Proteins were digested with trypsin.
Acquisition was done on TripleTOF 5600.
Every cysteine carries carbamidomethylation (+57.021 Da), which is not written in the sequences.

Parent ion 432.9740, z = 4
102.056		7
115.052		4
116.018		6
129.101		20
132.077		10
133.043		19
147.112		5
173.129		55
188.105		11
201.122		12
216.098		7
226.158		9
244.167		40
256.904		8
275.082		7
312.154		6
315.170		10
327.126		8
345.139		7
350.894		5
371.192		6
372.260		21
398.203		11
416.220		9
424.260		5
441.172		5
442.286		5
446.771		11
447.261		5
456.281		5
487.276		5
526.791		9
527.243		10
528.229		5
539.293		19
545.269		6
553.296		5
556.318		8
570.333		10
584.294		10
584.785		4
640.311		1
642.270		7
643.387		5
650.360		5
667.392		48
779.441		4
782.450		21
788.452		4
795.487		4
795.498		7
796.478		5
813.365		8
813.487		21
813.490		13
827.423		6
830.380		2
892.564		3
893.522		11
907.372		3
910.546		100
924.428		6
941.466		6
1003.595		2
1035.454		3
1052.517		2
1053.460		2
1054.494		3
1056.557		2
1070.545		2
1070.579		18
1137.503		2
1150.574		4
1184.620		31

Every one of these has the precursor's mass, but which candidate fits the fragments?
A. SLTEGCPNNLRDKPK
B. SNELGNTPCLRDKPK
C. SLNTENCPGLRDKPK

C. How many b and y ions match? 5 for A, 5 for B and 11 for C.

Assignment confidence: 99%
Ions assigned: imm(E) (102.056); y1-H2O (129.101); imm(C(cam)) (133.043); y1 (147.112); a2 (173.129); internal-NT-CO (188.105); b2 (201.122); internal-NT (216.098); y2 (244.167); internal-NC (275.082); b3 (315.170); internal-NTE (345.139); y3 (372.260); b4-H2O (398.203); b4 (416.220); y8-H2O 2+ (446.771); y8-NH3 2+ (447.261); y9-H2O 2+ (526.791); b5-H2O (527.243); b5-NH3 (528.229); internal-PGLRD (539.293); y10-NH3 2+ (584.294); b6-NH3 (642.270); y5 (643.387); internal-PGLRDK (667.392); y7-H2O (795.487); y7-NH3 (796.478); y7 (813.490); y8-NH3 (893.522); y8 (910.546); y9 (1070.579); y10 (1184.620)